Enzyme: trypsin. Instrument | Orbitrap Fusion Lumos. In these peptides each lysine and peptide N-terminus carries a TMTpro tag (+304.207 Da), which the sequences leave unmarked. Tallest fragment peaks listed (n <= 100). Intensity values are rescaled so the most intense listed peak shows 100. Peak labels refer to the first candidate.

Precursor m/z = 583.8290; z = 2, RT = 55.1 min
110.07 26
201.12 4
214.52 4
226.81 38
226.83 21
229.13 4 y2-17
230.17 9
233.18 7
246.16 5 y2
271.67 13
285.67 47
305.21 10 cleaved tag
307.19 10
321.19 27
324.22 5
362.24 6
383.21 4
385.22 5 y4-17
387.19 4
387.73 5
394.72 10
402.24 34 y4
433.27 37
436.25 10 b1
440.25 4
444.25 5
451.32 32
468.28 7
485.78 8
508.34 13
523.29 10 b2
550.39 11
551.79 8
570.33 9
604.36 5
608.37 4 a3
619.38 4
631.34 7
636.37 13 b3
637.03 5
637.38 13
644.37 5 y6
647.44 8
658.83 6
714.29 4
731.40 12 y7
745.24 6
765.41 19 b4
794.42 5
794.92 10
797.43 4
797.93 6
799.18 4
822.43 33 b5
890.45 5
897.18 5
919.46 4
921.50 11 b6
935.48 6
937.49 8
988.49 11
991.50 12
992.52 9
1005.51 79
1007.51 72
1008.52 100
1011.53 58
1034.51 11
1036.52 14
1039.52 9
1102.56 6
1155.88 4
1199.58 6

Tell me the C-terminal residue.
Arginine, written R.

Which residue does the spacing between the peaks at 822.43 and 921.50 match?
Peak-to-peak difference 99.07; matches valine (V), residue mass 99.07.

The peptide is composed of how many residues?
Its length is 8 residues.

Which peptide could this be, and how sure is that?
MSLEGVAR - 99%

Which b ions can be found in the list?
b1, b2, b3, b4, b5 and b6.

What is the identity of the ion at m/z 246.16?
The annotation at m/z 246.16 is y2, which stands for the last 2 residues (AR), charge 1+.

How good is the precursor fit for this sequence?
Compared with the calculated m/z (583.8298), the error amounts to -1.3 ppm.

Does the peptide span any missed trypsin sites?
It has none.